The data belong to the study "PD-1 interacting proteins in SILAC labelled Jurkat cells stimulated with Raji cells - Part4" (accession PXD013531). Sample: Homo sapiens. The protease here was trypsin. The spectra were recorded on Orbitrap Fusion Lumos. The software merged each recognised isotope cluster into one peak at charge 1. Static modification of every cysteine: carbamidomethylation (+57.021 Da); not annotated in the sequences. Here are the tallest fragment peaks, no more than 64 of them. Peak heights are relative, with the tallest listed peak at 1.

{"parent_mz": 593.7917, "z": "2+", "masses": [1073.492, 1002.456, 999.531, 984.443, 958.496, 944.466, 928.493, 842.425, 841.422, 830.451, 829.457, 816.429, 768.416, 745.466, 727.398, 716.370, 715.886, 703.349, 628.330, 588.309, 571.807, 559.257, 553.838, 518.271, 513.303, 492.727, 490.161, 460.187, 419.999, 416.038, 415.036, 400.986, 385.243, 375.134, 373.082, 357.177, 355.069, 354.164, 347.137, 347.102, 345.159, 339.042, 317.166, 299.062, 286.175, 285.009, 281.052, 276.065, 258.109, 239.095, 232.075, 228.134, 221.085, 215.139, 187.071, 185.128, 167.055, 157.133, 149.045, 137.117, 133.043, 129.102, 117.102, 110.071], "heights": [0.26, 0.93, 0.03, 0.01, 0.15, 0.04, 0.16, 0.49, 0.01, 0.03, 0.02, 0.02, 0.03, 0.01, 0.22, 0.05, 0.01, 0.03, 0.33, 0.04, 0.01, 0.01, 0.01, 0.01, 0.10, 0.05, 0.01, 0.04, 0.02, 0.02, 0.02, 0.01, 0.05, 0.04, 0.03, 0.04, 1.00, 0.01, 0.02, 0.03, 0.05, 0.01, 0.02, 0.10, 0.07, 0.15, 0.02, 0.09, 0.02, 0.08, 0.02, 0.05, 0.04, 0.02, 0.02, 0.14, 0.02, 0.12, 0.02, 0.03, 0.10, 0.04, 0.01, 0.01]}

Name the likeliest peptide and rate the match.
LACDVDQVTR(+10)
Confidence in the match: very strong

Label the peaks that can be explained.
1002.456 = b9; 842.425 = y7; 628.330 = y5; 1073.492 = y9; 727.398 = y6; 185.128 = b2; 157.133 = a2; 133.043 = imm. C(cam); 513.303 = y4; 276.065 = internal-CD; 286.175 = y2; 345.159 = b3; 228.134 = internal-QV; 385.243 = y3; 492.727 = y8-H2O²⁺; 375.134 = internal-CDV; 460.187 = b4; 347.102 = internal-ACD; 232.075 = internal-AC; 317.166 = a3; 559.257 = b5; 984.443 = b9-H2O; 490.161 = internal-CDVD

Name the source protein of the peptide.
DNA-dependent protein kinase catalytic subunit (PRKDC, P78527), residues 972 to 981.

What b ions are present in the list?
b2, b3, b4, b5 and b9.